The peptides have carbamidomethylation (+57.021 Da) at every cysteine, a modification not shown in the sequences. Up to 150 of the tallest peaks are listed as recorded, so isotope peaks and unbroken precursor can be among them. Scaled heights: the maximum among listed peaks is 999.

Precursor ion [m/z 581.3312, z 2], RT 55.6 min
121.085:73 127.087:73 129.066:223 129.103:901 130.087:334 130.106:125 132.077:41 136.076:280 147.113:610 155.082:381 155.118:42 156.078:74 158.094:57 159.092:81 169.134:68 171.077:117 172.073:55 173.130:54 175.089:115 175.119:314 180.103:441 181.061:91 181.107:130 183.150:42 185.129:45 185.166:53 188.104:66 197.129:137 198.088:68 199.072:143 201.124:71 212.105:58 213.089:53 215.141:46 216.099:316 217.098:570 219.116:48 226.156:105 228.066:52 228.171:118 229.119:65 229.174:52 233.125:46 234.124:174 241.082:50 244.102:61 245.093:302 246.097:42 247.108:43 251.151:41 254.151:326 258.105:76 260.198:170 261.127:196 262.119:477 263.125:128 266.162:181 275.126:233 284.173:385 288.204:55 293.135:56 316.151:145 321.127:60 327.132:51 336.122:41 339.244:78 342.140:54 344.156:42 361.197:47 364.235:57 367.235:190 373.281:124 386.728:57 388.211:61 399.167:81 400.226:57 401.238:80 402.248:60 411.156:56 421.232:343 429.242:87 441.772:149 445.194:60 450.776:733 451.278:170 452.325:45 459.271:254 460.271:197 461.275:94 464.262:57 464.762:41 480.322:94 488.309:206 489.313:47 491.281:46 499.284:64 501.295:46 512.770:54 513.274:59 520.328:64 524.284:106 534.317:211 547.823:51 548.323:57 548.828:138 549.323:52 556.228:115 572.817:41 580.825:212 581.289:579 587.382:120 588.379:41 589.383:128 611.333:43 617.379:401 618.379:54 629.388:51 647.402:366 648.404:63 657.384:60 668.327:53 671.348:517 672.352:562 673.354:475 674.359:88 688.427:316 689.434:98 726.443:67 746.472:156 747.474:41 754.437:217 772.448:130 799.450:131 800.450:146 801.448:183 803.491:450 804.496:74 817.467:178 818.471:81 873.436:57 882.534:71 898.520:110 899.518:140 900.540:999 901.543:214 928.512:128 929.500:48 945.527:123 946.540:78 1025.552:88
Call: FNPGVLLHHK (prob. 99%)
Modified residues: none
Precursor mass error: +2.1 ppm
Share of listed intensity explained: 39%
Species: Bombyx mori
Measured neutral mass: 1160.648 Da
Ions assigned: y1-H2O (129.103) | y1-NH3 (130.087) | y1-H2O iso1 (130.106) | y1 (147.113) | a2 (234.124) | b2-NH3 (245.093) | b2-NH3 iso1 (246.097) | internal-PGV (254.151) | b2 (262.119) | b2 iso1 (263.125) | y2-H2O (266.162) | y2 (284.173) | internal-LLH (364.235) | internal-PGVL (367.235) | internal-LHH (388.211) | b4-NH3 (399.167) | y7++ (402.248) | y3 (421.232) | y8++ (450.776) | y8++ iso1 (451.278) | internal-PGVLL (480.322) | y9-NH3++ (499.284) | internal-LLHH (501.295) | y4 (534.317) | precursor-NH3++ (572.817) | internal-PGVLLH (617.379) | internal-PGVLLH iso1 (618.379) | y5 (647.402) | y5 iso1 (648.404) | y6 (746.472) | y6 iso1 (747.474) | y7 (803.491) | y7 iso1 (804.496) | y8 (900.540) | y8 iso1 (901.543)

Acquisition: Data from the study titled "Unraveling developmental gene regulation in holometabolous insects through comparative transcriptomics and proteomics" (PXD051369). Sample origin: Bombyx mori. Conditions of this sample: material: whole animal; time: pupa, day 3 post-pupation; stage: pupa. The peptides come from proteins digested with trypsin. Recorded with HCD fragmentation (instrument: Orbitrap Exploris 480).